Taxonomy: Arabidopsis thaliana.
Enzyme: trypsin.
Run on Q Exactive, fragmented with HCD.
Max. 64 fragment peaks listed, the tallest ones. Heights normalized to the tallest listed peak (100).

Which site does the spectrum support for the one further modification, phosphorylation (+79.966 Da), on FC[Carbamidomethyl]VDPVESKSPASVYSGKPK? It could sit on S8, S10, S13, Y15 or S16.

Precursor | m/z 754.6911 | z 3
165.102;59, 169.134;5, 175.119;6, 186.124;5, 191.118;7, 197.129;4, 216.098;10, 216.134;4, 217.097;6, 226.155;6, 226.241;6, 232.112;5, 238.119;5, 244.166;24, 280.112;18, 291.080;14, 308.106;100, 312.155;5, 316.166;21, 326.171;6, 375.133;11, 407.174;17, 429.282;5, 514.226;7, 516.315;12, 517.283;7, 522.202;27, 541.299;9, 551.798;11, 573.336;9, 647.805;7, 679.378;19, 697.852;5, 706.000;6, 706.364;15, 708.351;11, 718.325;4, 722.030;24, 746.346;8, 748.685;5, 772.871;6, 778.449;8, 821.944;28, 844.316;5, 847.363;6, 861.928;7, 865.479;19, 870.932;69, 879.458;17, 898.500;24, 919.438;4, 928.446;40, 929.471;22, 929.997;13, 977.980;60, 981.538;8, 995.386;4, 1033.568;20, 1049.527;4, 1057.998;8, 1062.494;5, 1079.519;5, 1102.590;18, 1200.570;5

So it is S10: FC[Carbamidomethyl]VDPVESKS[Phospho]PASVYSGKPK. On the basis of b9 at 1062.494 and y11 at 1200.570, the site that fits is S10, not S8. For y10 2+ at 517.283, y8 at 865.479 and y10 at 1033.568, S10 gives a match and placement on S13 gives none. The ions y6 at 679.378, y8 at 865.479 and y10 at 1033.568 fit S10 and not Y15.

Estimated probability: 0.99
Fragment assignments: 169.134: int PV-CO; 186.124: int GK; 197.129: int PV; 216.134: int SK; 226.155: y2-H2O; 244.166: y2; 280.112: a2; 308.106: b2; 312.155: int VDP; 326.171: int PVE; 375.133: int C[Carbamidomethyl]VD; 407.174: b3; 429.282: y4; 516.315: y5; 517.283: y10 2+; 522.202: b4; 541.299: int PVESK; 551.798: y11-H3PO4 2+; 679.378: y6; 708.351: y13 2+; 718.325: b6; 722.030: parent-H3PO4 3+; 748.685: parent-H2O 3+; 772.871: y14 2+; 778.449: y7; 821.944: y16-H3PO4 2+; 847.363: b7; 861.928: y16-H2O 2+; 865.479: y8; 870.932: y16 2+; 879.458: y17-H3PO4 2+; 919.438: y17-H2O 2+; 928.446: y17 2+; 977.980: y18 2+; 1033.568: y10; 1057.998: y19 2+; 1062.494: b9; 1102.590: y11-H3PO4; 1200.570: y11